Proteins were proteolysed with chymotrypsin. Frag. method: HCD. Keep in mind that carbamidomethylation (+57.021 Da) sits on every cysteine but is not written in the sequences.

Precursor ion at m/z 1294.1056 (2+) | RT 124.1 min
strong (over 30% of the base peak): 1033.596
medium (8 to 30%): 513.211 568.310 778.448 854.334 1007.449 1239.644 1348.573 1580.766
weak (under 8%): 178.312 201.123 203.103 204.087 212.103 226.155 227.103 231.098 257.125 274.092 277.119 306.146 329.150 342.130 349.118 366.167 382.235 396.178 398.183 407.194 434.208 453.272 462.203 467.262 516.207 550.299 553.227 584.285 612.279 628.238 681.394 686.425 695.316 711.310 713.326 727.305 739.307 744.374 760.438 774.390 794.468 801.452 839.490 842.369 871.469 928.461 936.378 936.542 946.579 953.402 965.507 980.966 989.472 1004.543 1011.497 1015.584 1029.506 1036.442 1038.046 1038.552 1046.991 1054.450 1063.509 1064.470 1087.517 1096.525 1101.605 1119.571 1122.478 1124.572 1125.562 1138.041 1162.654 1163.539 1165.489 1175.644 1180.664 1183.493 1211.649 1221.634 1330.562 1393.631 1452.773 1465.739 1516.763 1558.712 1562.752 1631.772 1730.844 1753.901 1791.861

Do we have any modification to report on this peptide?
Reportable modification: yes; oxidation on M3 and deamidation on N19.

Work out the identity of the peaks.
ion	m/z
y3	396.178
y8	1007.449
y9	1122.478
y11	1348.573
y13	1558.712
y19++	1063.509
b3	349.118
b4	462.203
b7	744.374
b9	928.461
b10	1029.506
b12	1239.644
b14	1465.739
b15	1580.766
b17	1791.861
b18++	989.472
b19++	1046.991
b20++	1096.525
y2-H2O	277.119
y11-H2O	1330.562
b10-CH4SO	965.507
b10-H2O	1011.497
b12-CH4SO	1175.644
b12-H2O	1221.634
b15-CH4SO	1516.763
b15-H2O	1562.752
b18-NH3++	980.966
b20-H2O++	1087.517
b21-H2O++	1138.041
a4	434.208
a12	1211.649
internal PED	342.130
internal PNW	398.183
internal PKGPS	467.262
internal DPNW	513.211
internal PEDPN	553.227
internal PKGPST	568.310
internal PNWN(+0.98)V	612.279
internal PNWN(+0.98)VT	713.326
internal PEDPNW	739.307

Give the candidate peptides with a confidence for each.
* SNM(+15.99)LPKGPSTPLPEDPNWN(+0.98)VTEF: 95%

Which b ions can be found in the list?
b3, b4, b7, b9, b10, b12, b14, b15, b17, b18, b19 and b20.